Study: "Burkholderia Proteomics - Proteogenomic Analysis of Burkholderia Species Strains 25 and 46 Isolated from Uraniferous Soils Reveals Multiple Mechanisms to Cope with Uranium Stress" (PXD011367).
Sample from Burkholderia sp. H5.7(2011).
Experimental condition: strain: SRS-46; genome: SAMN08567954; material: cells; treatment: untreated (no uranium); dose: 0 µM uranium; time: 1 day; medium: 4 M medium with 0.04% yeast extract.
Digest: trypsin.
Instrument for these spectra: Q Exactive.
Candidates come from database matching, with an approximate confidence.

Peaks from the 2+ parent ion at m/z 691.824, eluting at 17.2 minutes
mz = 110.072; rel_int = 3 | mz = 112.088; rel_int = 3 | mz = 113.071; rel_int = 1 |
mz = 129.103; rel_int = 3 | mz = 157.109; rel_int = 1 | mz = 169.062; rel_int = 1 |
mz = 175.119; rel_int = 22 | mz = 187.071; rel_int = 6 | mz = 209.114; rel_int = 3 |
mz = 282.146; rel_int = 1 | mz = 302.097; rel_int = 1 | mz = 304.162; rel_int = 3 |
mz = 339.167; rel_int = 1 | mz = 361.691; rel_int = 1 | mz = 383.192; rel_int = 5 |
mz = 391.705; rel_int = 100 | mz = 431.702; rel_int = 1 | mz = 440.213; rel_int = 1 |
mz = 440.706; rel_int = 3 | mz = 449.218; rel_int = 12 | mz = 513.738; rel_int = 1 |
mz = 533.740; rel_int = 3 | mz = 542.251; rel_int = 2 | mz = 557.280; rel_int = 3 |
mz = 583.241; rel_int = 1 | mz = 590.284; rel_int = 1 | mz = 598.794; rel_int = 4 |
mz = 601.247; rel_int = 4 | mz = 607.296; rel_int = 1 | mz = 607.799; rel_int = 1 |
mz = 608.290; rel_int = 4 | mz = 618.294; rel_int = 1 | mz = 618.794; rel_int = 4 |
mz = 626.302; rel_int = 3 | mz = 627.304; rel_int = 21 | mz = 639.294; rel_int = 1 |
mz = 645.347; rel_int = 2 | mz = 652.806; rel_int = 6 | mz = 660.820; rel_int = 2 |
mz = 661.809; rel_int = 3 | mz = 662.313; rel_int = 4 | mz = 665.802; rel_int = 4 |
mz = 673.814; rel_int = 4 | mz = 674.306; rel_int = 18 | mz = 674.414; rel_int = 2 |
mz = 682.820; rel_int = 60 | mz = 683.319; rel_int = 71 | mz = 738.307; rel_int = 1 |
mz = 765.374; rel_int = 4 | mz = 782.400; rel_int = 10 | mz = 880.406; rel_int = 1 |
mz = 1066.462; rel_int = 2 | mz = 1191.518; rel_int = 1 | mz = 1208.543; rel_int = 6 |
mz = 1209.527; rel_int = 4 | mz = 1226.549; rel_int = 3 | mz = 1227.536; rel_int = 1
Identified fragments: 175.119 = y1, 304.162 = y2, 645.347 = y5, 782.400 = y6, 391.705 = y6++, 449.218 = y7++, 513.738 = y8++, 542.251 = y9++, 598.794 = y10++, 627.304 = y11++, 187.071 = b2, 601.247 = b6, 738.307 = b7, 157.109 = y1-H2O, 557.280 = y4-NH3, 765.374 = y6-NH3, 383.192 = y6-NH3++, 880.406 = y7-NH3, 440.213 = y7-H2O++, 440.706 = y7-NH3++, 1066.462 = y9-NH3, 533.740 = y9-NH3++, 590.284 = y10-NH3++, 618.294 = y11-H2O++, 618.794 = y11-NH3++, 169.062 = b2-H2O, 282.146 = b3-H2O, 339.167 = b4-H2O, 583.241 = b6-H2O, 682.820 = precursor-H2O++, 302.097 = internal-GED, 110.072 = H immonium, 112.088 = R-NH3 immonium, 683.319 = precursor-H2O++ isotope
Sequence: EGLGEDHANRER
Reliability: possible, 50%
Close rivals: EGIGEDHANRER [possible, 50%]
Leucine and isoleucine cannot be told apart here.